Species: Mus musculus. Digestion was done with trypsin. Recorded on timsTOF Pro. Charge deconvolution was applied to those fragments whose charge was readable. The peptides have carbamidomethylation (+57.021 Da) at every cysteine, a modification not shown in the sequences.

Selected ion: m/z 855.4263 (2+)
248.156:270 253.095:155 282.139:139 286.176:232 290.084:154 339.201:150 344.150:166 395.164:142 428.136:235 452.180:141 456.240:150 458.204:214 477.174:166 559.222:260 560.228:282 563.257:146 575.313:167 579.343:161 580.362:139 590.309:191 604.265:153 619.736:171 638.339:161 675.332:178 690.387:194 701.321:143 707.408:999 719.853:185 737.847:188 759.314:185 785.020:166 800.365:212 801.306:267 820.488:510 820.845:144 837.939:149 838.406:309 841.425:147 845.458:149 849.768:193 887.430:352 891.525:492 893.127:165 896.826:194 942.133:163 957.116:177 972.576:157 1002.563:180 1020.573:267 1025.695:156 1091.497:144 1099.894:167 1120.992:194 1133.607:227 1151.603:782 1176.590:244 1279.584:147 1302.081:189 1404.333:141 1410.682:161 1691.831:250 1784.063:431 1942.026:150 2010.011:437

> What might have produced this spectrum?
LDDSQMEALQFALTK
Confidence: very strong, 99%
Lower-ranked matches: none found

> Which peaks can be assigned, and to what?
707.41 is y(6) | 1151.60 is y(10) | 820.49 is y(7) | 891.53 is y(8) | 248.16 is y(2) | 801.31 is b(7)-H2O | 1020.57 is y(9) | 559.22 is b(5) | 286.18 is int. ALT | 1133.61 is y(10)-H2O | 690.39 is y(6)-NH3 | 1002.56 is y(9)-H2O | 675.33 is y(12)-NH3 2+ | 344.15 is b(3) | 579.34 is y(5)

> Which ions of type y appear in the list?
y2, y5, y6, y7, y8, y9 and y10.

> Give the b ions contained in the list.
b3 and b5.